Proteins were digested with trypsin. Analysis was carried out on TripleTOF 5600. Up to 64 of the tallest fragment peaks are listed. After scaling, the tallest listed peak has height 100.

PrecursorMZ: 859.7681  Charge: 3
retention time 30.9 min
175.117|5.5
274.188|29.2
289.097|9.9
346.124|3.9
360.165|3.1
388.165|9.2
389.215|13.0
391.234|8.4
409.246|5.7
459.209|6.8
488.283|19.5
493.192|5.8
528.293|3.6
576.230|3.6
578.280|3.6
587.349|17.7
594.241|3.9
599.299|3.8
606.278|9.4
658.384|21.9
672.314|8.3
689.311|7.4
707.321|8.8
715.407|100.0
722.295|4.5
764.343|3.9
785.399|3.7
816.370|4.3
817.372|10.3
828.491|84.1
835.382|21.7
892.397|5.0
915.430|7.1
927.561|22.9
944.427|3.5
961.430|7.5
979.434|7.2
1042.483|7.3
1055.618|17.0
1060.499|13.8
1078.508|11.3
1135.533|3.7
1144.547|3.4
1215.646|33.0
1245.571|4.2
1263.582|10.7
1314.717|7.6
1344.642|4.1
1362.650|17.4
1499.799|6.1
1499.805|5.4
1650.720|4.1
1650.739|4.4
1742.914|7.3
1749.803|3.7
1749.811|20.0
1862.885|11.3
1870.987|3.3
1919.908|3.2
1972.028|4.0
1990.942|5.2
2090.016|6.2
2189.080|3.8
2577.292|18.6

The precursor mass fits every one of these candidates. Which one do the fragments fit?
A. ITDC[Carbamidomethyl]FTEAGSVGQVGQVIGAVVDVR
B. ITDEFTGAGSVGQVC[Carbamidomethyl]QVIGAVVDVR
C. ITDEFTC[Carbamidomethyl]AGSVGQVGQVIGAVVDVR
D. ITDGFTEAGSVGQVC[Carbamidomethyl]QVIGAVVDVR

Answer: B, ITDEFTGAGSVGQVC[Carbamidomethyl]QVIGAVVDVR. Matched fragment ions of the b and y series: 17 for A, 34 for B, 22 for C and 29 for D.

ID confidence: secure
Fragment ions:
175.117  y1+
274.188  y2+
389.215  y3+
488.283  y4+
587.349  y5+
658.384  y6+
715.407  y7+
828.491  y8+
927.561  y9+
1055.618  y10+
1215.646  y11+
1314.717  y12+
1499.799  y14+
1742.914  y17+
1870.987  y19+
1972.028  y20+
459.209  b4+
606.278  b5+
707.321  b6+
764.343  b7+
835.382  b8+
892.397  b9+
979.434  b10+
1078.508  b11+
1135.533  b12+
1263.582  b13+
1362.650  b14+
1650.739  b16+
1749.811  b17+
1862.885  b18+
1919.908  b19+
1990.942  b20+
2090.016  b21+
2189.080  b22+
689.311  b6-H2O+
817.372  b8-H2O+
961.430  b10-H2O+
1060.499  b11-H2O+
1245.571  b13-H2O+
1344.642  b14-H2O+
578.280  a5+
2577.292  parent+
289.097  internal C[Carbamidomethyl]Q
346.124  internal TDE
388.165  internal QVC[Carbamidomethyl]
493.192  internal TDEF